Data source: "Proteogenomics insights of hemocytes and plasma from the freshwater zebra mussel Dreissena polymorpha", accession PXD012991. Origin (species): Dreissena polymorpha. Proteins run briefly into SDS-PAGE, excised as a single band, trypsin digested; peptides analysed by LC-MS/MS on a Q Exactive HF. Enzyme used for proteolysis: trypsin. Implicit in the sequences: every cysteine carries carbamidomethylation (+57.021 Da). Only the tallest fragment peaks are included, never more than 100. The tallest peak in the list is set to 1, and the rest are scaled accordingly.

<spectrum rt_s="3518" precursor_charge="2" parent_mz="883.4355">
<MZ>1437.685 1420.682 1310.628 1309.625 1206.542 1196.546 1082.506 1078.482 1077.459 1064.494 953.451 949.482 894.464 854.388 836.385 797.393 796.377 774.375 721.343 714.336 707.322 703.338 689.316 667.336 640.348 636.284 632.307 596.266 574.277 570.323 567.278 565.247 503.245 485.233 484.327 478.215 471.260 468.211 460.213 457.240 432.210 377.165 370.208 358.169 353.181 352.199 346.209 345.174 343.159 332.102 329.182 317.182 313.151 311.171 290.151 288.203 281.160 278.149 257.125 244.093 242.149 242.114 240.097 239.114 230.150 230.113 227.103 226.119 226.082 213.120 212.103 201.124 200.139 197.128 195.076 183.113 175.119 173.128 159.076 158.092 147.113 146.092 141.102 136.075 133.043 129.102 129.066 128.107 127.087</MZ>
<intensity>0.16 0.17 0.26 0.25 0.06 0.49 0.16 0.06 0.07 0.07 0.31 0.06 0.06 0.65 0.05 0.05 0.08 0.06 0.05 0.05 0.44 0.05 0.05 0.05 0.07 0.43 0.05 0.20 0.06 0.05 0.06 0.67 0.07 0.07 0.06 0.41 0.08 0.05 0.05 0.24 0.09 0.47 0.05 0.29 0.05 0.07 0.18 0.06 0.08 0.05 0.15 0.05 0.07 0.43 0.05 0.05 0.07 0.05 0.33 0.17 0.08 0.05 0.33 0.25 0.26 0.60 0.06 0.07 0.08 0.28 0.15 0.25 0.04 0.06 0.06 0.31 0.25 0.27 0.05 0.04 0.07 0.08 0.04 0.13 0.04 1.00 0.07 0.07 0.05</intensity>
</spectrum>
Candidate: VTQQLNEVFAASTKDD
How sure: very strong
Modified residues: none; Theoretical neutral mass: 1764.8530 Da; Explained intensity: 65%; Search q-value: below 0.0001; Precursor neutral mass: 1764.856 Da; Residues the ladder does not order: V1-T2, K14-D16
Marked peaks: 159.076 [internal AS], 173.128 [a2], 183.113 [b2-H2O], 201.124 [b2], 212.103 [internal TQ-H2O], 226.082 [internal NE-H2O], 230.113 [internal TQ], 230.150 [internal TK], 242.149 [internal QL], 244.093 [internal NE], 257.125 [internal QQ], 290.151 [internal FAA], 311.171 [b3-H2O], 317.182 [internal STK], 329.182 [b3], 343.159 [internal NEV], 358.169 [internal TQQ], 370.208 [internal QQL], 377.165 [y3], 432.210 [internal STKD], 457.240 [b4], 471.260 [internal TQQL], 478.215 [y4], 485.233 [internal QLNE], 565.247 [y5], 570.323 [b5], 636.284 [y6], 667.336 [b6-NH3], 689.316 [y7-H2O], 707.322 [y7], 774.375 [y14-H2O++], 796.377 [b7-NH3], 836.385 [y8-H2O], 854.388 [y8], 894.464 [b8-H2O], 953.451 [y9], 1064.494 [y10-H2O], 1082.506 [y10], 1196.546 [y11], 1309.625 [y12], 1310.628 [y12 13C], 1437.685 [y13]